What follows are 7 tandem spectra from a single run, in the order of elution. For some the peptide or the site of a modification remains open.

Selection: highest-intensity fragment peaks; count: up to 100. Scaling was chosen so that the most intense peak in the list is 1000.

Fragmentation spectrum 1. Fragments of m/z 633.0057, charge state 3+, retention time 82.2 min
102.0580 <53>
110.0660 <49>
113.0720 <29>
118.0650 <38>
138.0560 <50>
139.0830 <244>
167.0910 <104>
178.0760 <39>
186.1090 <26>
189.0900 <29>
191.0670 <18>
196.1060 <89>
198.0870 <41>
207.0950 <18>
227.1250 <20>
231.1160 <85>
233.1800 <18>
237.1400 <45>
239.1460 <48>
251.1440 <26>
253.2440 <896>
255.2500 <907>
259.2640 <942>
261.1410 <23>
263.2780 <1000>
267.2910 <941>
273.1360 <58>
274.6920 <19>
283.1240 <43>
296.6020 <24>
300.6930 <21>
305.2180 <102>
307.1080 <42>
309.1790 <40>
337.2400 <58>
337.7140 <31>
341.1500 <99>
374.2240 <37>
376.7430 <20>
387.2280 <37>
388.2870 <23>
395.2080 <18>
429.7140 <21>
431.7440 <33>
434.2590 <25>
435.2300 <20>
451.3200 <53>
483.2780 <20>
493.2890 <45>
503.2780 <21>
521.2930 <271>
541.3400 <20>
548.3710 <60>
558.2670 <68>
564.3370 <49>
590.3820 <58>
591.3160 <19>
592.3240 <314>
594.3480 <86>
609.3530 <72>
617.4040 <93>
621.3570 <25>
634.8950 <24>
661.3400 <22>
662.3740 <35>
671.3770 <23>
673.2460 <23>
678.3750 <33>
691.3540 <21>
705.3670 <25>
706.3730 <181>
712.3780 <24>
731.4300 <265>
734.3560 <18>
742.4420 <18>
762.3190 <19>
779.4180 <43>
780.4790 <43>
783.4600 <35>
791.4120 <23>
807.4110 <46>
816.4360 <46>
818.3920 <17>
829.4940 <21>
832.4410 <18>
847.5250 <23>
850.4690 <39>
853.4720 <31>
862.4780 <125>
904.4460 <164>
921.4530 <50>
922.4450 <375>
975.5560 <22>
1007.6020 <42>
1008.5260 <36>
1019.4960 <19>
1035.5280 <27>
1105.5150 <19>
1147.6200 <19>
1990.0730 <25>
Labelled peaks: 451.3200 -> y1, 548.3710 -> y2, 274.6920 -> y2 2+, 617.4040 -> y3, 337.7140 -> y4 2+, 731.4300 -> y5, 862.4780 -> y6, 431.7440 -> y6 2+, 975.5560 -> y7, 521.2930 -> b2, 592.3240 -> b3, 706.3730 -> b4, 807.4110 -> b5, 922.4450 -> b6, 1035.5280 -> b7, 300.6930 -> y3-NH3 2+, 503.2780 -> b2-H2O, 904.4460 -> b6-H2O, 493.2890 -> a2, 564.3370 -> a3, 678.3750 -> a4, 779.4180 -> a5
Candidates:
  [+304.2071]-SEANTDLMGGS[-18.0106]PK[+304.2071] (prob. 0.90)
PTMs: a TMTpro tag on the N-terminus, dehydration on S11 and a TMTpro tag on K13 | Chemical formula: C68[13C]14H135N17[15N]4O27S | Calculated monoisotopic mass: 1895.9908 Da | Explained intensity: 23% | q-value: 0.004

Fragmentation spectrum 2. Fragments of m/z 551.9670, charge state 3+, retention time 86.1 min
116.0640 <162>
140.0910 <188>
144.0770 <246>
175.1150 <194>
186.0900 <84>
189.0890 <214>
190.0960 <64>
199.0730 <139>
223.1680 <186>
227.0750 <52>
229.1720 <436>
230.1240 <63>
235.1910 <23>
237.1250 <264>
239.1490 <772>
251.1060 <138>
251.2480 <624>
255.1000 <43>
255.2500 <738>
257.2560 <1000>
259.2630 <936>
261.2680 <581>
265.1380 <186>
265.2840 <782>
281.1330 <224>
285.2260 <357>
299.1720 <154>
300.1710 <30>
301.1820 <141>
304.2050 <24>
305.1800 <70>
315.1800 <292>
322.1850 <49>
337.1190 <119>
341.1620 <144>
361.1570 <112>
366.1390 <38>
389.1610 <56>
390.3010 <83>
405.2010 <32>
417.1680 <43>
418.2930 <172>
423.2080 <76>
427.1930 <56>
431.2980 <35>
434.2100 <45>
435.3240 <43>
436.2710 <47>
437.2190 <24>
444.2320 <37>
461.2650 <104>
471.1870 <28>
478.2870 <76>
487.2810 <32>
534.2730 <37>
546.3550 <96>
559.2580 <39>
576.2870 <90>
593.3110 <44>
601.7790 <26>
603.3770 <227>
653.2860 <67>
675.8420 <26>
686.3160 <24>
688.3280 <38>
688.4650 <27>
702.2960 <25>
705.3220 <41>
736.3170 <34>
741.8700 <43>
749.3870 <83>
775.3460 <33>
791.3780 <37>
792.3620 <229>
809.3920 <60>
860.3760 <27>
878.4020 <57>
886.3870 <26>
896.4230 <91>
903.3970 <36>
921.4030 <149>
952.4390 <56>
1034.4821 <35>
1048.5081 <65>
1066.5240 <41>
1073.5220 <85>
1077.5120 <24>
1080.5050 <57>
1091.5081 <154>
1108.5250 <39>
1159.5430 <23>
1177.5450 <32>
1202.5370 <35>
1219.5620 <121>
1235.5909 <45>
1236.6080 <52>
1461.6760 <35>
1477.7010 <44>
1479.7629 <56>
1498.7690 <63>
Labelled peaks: 322.1850 -> y2, 478.2870 -> y3, 593.3110 -> y4, 809.3920 -> y6, 405.2010 -> y6 2+, 1108.5250 -> y9, 1236.6080 -> y10, 418.2930 -> b1, 546.3550 -> b2, 603.3770 -> b3, 1479.7629 -> b10, 461.2650 -> y3-NH3, 576.2870 -> y4-NH3, 705.3220 -> y5-NH3, 791.3780 -> y6-H2O, 792.3620 -> y6-NH3, 921.4030 -> y7-NH3, 1034.4821 -> y8-NH3, 1091.5081 -> y9-NH3, 1219.5620 -> y10-NH3, 390.3010 -> a1
Candidates:
  [+304.2071]-LQGLESEDRFR (prob. 0.90)
PTMs: a TMTpro tag on the N-terminus | Chemical formula: C65[13C]7H117N19[15N]2O23 | Calculated monoisotopic mass: 1652.8807 Da | Explained intensity: 14% | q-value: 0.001

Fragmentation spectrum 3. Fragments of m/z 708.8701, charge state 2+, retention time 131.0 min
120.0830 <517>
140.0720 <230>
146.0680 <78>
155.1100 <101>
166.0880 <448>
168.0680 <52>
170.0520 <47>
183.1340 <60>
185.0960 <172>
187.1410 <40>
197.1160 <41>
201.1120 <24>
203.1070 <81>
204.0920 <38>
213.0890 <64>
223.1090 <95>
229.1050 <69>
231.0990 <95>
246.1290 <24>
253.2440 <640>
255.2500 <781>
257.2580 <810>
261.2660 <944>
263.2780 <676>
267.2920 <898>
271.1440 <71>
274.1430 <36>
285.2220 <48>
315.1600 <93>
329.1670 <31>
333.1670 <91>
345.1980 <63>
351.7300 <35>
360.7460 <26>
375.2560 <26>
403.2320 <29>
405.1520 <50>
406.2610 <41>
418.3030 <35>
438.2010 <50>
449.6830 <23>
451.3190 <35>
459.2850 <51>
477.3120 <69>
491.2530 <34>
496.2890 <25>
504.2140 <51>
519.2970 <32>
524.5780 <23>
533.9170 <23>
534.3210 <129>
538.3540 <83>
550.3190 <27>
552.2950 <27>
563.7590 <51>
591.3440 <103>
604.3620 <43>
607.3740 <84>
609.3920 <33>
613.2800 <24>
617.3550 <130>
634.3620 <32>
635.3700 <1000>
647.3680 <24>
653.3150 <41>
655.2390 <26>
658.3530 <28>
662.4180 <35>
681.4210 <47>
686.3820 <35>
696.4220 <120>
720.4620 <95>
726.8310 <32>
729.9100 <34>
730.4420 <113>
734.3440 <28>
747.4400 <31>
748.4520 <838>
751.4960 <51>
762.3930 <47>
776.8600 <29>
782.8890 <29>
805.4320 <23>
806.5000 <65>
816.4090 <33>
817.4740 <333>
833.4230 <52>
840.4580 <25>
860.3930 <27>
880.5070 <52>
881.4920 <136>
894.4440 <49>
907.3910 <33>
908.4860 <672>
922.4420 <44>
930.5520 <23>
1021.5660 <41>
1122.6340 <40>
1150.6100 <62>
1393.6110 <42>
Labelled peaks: 166.0880 -> y1, 406.2610 -> b1, 534.3210 -> b3, 635.3700 -> b4, 748.4520 -> b5, 908.4860 -> b6, 1021.5660 -> b7, 1150.6100 -> b8, 491.2530 -> y4-H2O, 922.4420 -> y8-H2O, 459.2850 -> b2-H2O, 617.3550 -> b4-H2O, 730.4420 -> b5-H2O, 607.3740 -> a4, 720.4620 -> a5, 504.2140 -> int. C[+57.0215]LET, 120.0830 -> immonium F
Candidates:
  [+304.2071]-TAGTIC[+57.0215]LETF (prob. 0.99)
PTMs: a TMTpro tag on the N-terminus and carbamidomethylation on C6 | Chemical formula: C56[13C]7H102N12[15N]2O20S | Calculated monoisotopic mass: 1415.7291 Da | Explained intensity: 33% | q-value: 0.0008

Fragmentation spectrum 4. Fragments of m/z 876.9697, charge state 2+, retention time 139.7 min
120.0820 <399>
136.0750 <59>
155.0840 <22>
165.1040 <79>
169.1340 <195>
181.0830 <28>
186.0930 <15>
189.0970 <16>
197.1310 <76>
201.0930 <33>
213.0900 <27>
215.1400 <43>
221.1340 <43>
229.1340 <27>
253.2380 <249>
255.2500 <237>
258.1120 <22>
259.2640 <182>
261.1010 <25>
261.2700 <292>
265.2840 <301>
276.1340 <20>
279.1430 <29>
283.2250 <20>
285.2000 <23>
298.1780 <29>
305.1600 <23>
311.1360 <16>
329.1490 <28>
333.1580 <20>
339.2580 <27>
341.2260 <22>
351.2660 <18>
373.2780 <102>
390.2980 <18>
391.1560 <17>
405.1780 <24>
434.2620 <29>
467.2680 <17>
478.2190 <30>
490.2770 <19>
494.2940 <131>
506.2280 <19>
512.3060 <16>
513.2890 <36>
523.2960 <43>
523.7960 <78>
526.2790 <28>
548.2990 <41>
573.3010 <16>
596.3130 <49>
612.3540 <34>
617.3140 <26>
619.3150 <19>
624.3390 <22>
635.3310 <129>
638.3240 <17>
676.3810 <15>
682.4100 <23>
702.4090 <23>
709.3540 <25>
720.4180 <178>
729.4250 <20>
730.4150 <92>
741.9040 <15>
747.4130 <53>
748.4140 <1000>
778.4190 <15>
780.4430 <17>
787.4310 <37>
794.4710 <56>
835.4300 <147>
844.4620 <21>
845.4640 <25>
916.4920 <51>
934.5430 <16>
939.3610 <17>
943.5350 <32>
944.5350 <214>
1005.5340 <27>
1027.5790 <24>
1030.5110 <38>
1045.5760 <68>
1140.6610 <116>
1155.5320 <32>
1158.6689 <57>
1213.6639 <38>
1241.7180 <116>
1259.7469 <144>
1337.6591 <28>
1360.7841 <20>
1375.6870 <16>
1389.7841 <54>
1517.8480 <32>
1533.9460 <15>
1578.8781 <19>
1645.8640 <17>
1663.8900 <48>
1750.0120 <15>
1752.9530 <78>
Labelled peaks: 1005.5340 -> y9, 434.2620 -> b1, 548.2990 -> b3, 635.3310 -> b4, 748.4140 -> b5, 845.4640 -> b6, 944.5350 -> b7, 1045.5760 -> b8, 1158.6689 -> b9, 1663.8900 -> b13, 329.1490 -> y3-H2O, 617.3140 -> b4-H2O, 730.4150 -> b5-H2O, 1027.5790 -> b8-H2O, 1140.6610 -> b9-H2O, 1241.7180 -> b10-H2O, 1645.8640 -> b13-H2O, 720.4180 -> a5, 298.1780 -> int. SIP, 405.1780 -> int. FQE, 512.3060 -> int. PVTLT, 120.0820 -> immonium F
Candidates:
  [+304.2071]-EGGSIPVTLTFQEA (prob. 0.99)
PTMs: a TMTpro tag on the N-terminus | Chemical formula: C72[13C]7H126N16[15N]2O26 | Calculated monoisotopic mass: 1751.9266 Da | Explained intensity: 40% | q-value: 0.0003

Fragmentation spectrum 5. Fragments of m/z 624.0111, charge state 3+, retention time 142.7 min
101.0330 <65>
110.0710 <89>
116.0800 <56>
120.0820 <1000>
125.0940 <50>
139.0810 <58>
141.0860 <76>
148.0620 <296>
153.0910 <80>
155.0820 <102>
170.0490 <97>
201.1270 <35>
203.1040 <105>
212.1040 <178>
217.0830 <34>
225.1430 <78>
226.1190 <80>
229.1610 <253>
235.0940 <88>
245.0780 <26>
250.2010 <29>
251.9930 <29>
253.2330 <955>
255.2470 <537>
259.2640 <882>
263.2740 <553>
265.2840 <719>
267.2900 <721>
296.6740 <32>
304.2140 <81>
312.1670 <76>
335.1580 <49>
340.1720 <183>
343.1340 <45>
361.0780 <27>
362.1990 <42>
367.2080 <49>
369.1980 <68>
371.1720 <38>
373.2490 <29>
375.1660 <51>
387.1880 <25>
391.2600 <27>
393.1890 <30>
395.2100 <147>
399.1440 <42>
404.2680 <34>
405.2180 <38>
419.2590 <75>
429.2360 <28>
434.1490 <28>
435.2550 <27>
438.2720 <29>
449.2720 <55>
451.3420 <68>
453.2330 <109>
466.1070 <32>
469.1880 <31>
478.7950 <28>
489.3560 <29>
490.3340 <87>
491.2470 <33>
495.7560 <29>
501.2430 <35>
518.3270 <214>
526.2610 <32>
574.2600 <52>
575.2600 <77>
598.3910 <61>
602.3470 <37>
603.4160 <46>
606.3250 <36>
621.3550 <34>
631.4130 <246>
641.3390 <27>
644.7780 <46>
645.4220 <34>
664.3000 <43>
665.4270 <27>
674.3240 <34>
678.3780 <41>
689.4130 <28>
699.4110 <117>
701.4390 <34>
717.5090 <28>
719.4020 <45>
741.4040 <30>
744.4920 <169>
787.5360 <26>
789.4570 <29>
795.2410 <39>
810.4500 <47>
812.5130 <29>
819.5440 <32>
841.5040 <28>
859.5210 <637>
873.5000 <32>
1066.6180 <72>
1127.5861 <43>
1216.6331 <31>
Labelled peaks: 148.0620 -> y1, 235.0940 -> y2, 419.2590 -> b1, 518.3270 -> b2, 631.4130 -> b3, 744.4920 -> b4, 859.5210 -> b5, 217.0830 -> y2-H2O, 841.5040 -> b5-H2O, 1066.6180 -> b7-H2O, 391.2600 -> a1, 490.3340 -> a2, 603.4160 -> a3
Candidates:
  [+304.2071]-NVLLDPQLVPGGGASE (prob. 0.80)
  something else (prob. 0.20)

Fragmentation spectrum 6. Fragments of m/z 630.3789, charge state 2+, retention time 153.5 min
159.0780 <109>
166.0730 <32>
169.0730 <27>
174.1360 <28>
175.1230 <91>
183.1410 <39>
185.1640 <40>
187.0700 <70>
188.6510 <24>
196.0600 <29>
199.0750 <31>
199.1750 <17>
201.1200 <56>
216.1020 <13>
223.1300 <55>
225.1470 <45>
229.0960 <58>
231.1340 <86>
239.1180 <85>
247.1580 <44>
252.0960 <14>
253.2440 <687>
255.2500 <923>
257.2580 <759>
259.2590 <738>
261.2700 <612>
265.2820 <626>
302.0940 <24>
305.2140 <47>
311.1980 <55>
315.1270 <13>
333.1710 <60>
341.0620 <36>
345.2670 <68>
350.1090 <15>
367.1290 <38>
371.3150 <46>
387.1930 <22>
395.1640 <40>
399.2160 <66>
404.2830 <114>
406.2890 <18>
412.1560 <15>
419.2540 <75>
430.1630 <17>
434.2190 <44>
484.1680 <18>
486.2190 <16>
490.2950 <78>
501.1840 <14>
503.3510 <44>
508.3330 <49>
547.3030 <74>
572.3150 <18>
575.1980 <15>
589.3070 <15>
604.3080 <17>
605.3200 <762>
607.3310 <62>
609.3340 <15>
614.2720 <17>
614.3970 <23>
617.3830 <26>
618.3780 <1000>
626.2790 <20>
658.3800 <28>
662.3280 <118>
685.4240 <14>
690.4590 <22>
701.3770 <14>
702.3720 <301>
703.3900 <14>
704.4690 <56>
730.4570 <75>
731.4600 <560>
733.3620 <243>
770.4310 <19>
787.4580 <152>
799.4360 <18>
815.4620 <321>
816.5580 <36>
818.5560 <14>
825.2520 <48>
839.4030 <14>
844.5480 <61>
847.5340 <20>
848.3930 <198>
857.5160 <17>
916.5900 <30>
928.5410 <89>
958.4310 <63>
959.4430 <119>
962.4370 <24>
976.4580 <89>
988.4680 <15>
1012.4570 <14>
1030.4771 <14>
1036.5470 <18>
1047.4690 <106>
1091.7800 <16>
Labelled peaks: 419.2540 -> b1, 490.2950 -> b2, 605.3200 -> b3, 702.3720 -> b4, 815.4620 -> b5, 928.5410 -> b6, 201.1200 -> y2-H2O, 787.4580 -> a5, 305.2140 -> whole tag
Candidates:
  [+304.2071]-NADPILISL (prob. 0.30)
  something else (prob. 0.70)

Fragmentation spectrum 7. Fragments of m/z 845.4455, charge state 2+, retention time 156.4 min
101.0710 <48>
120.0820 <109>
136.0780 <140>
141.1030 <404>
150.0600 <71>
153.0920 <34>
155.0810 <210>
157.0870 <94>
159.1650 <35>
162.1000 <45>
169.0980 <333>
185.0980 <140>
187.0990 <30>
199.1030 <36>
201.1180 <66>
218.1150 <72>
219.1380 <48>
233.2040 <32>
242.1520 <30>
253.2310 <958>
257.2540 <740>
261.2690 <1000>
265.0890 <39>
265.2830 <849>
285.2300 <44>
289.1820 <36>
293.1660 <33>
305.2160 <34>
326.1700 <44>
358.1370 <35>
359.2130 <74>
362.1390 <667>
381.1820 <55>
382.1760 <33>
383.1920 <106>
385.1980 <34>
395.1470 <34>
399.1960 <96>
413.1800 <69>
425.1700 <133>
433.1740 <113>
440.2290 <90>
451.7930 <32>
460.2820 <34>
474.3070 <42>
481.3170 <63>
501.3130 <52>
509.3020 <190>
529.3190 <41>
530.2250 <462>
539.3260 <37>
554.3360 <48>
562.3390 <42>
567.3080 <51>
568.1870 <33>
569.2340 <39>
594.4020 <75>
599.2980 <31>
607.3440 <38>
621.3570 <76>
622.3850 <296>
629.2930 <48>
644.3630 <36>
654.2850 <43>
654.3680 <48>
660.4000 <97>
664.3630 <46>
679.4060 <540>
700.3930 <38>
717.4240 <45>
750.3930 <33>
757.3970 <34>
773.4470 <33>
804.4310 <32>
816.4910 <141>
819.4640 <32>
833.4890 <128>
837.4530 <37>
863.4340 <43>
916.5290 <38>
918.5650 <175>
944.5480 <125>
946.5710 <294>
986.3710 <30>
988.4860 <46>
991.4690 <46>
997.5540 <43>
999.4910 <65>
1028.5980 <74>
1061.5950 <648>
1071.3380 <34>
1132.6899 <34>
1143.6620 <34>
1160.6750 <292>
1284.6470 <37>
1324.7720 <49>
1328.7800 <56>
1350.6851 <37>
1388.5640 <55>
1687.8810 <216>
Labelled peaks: 150.0600 -> y1, 265.0890 -> y2, 362.1390 -> y3, 433.1740 -> y4, 530.2250 -> y5, 629.2930 -> y6, 509.3020 -> b2, 622.3850 -> b3, 679.4060 -> b4, 833.4890 -> b6, 946.5710 -> b7, 1061.5950 -> b8, 1160.6750 -> b9, 481.3170 -> a2, 594.4020 -> a3, 383.1920 -> int. PGID, 120.0820 -> immonium F, 305.2160 -> whole tag
Candidates:
  [+304.2071]-GFIGPGIDVPAPDM (prob. 0.99)
PTMs: a TMTpro tag on the N-terminus | Chemical formula: C71[13C]7H121N15[15N]2O22S | Calculated monoisotopic mass: 1688.8768 Da | Explained intensity: 32% | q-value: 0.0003

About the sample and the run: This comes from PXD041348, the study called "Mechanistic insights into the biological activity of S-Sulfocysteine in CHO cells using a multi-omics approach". Organism(s): Cricetulus griseus. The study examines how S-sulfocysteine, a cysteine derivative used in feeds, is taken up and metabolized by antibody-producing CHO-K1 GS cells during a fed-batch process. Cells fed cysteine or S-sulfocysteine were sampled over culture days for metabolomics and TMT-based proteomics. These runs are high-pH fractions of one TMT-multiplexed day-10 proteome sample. The sample: run type: fraction series; strain: CHO-K1 GS; material: cells; extract: tryptic peptides, high pH reversed-phase fraction; fraction: fraction 2. Digestion was done with trypsin. The instrument in this experiment was timsTOF Pro.